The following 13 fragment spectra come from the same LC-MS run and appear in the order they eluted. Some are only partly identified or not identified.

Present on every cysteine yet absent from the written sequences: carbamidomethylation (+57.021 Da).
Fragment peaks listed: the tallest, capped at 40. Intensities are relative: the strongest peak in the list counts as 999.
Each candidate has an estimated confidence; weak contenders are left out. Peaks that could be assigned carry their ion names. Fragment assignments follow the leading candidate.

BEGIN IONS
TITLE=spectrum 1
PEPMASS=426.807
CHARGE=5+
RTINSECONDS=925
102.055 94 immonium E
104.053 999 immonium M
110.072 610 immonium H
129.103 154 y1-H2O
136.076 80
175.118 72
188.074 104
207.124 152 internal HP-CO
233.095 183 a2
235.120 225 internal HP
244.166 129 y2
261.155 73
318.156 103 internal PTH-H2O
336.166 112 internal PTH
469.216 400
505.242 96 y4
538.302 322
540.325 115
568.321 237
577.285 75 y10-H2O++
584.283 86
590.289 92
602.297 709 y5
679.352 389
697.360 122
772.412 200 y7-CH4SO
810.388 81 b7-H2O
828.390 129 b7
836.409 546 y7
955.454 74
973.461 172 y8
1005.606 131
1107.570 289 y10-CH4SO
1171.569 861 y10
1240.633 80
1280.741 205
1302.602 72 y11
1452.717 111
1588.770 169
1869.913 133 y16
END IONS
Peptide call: MESNRPLMPTHPHPNM(ox)PK
How sure: 90%
Runners-up: nothing close
Molecular formula: C90H144N28O26S3; Protein's organism: Acanthamoeba castellanii; Residues the ladder does not order: M1-E2, S3-L7, P9-T10, P12-H13, N15-M16, P17-K18

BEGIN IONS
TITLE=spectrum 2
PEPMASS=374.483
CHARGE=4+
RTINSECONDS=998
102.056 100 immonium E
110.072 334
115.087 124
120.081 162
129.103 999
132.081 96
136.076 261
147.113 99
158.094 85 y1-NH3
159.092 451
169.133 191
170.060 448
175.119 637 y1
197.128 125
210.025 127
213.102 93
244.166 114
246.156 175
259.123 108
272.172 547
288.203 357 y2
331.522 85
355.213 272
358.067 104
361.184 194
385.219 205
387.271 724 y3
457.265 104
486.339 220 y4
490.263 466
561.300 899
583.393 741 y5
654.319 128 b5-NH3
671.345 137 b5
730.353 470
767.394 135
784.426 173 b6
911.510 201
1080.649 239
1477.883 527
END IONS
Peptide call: KRQEELKPVVIR
How sure: 99%
Runners-up: nothing close
Molecular formula: C66H119N21O18; Residues the ladder does not order: K1-E5

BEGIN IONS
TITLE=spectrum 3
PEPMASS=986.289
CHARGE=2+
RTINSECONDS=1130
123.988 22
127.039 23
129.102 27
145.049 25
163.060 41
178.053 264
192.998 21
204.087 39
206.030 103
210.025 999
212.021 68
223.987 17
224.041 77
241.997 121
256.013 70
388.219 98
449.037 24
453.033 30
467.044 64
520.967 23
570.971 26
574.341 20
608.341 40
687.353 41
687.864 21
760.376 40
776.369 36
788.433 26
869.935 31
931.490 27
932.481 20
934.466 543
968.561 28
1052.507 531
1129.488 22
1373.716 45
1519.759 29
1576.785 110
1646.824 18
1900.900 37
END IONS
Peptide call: unidentified

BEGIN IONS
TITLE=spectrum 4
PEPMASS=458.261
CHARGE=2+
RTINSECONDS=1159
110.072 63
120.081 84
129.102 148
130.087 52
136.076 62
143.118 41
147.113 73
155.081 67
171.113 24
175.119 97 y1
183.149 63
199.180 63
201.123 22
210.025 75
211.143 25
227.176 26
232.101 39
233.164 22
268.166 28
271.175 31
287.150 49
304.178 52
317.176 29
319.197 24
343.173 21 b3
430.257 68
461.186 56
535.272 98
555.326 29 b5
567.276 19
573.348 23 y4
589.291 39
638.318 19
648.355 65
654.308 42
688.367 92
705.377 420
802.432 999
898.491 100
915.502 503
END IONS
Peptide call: RADIVWR
How sure: 65%
Runners-up: nothing close

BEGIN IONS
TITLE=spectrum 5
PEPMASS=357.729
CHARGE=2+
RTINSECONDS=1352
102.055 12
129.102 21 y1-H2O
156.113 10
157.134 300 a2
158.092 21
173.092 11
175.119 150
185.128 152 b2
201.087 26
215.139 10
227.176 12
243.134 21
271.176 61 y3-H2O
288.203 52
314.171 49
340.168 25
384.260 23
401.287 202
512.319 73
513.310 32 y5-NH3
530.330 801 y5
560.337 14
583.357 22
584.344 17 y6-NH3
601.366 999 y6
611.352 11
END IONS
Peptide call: LALQAAK
How sure: 45%
Runners-up: nothing close

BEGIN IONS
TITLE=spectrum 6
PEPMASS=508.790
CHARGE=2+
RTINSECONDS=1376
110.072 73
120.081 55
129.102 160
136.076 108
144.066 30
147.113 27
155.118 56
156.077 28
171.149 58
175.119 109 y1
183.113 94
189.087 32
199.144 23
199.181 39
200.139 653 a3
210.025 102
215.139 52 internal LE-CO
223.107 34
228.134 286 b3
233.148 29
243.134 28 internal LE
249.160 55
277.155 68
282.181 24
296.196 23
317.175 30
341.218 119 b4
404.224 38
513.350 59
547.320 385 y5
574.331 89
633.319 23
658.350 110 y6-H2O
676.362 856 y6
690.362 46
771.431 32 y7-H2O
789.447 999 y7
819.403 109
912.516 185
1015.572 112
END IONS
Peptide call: GLGLELSATR
How sure: 70%
Runners-up: nothing close

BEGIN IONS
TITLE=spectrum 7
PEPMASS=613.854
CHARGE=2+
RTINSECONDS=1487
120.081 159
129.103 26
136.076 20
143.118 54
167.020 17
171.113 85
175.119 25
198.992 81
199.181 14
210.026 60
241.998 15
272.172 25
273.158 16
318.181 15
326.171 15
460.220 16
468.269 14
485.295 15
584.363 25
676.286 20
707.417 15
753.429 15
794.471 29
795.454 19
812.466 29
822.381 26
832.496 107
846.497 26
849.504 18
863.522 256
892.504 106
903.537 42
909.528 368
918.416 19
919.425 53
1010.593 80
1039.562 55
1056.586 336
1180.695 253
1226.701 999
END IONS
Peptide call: no peptide assigned

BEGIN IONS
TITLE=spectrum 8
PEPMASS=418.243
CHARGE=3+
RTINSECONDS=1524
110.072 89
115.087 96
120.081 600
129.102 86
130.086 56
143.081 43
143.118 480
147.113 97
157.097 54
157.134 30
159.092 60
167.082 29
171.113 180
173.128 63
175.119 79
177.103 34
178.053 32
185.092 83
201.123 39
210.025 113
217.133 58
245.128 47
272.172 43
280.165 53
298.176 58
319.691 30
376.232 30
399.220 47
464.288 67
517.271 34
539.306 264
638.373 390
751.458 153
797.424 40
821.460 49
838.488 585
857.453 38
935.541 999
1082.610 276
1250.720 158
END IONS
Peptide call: none found

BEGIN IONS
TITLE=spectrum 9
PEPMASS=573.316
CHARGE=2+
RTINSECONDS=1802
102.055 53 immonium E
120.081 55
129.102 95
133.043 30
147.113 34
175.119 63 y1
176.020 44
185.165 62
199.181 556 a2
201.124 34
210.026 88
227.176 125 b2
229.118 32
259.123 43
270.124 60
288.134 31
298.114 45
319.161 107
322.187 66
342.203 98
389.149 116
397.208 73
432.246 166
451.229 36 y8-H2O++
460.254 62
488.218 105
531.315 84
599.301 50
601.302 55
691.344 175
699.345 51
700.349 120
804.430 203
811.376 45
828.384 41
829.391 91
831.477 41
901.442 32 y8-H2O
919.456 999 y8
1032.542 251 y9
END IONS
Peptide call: LIESVSGRER
How sure: 45%
Runners-up: nothing close

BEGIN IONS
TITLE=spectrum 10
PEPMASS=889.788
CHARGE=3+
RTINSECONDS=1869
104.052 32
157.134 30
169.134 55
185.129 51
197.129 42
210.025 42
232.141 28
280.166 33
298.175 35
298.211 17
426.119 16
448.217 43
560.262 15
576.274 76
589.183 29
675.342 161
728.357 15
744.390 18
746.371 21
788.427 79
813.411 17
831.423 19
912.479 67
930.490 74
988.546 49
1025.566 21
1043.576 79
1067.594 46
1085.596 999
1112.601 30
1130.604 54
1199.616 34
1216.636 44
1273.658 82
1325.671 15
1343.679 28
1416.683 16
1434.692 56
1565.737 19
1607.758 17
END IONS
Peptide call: unidentified

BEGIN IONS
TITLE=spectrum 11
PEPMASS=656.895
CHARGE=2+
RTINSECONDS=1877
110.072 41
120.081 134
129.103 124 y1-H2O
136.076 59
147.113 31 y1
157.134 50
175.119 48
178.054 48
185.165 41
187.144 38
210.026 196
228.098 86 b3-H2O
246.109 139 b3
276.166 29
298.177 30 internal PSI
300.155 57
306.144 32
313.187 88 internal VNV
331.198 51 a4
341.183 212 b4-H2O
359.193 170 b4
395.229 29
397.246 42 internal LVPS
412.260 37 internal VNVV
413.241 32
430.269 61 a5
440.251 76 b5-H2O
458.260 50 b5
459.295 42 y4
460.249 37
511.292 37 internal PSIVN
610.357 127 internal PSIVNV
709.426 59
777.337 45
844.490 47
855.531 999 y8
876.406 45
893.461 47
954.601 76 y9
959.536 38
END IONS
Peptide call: SGTLVPSIVNVVK
How sure: 90%
Runners-up: nothing close
Molecular formula: C59H105N15O18; Protein's organism: Acanthamoeba castellanii; Residues the ladder does not order: S1-T3, P6-V9, N10-V12

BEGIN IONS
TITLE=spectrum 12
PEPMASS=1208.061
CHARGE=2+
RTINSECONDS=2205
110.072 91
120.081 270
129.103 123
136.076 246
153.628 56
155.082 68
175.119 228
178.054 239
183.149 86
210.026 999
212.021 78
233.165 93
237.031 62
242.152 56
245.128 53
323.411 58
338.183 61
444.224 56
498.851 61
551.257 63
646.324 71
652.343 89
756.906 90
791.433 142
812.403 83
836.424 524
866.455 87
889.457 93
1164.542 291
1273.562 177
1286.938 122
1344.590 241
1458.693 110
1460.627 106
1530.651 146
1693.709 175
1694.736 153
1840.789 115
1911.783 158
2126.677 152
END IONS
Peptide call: unknown

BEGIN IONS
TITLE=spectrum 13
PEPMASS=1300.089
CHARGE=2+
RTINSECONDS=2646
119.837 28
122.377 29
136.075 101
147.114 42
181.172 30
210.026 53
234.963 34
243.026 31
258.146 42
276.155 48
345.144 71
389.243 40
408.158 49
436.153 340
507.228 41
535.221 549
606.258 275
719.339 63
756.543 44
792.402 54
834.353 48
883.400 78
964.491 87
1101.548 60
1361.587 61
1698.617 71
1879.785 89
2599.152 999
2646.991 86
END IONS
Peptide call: no confident match

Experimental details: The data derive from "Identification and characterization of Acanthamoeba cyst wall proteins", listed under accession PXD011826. Taxon: Acanthamoeba castellanii str. Neff. Experimental condition: strain: Neff; material: purified mature cyst walls. Digestion: trypsin.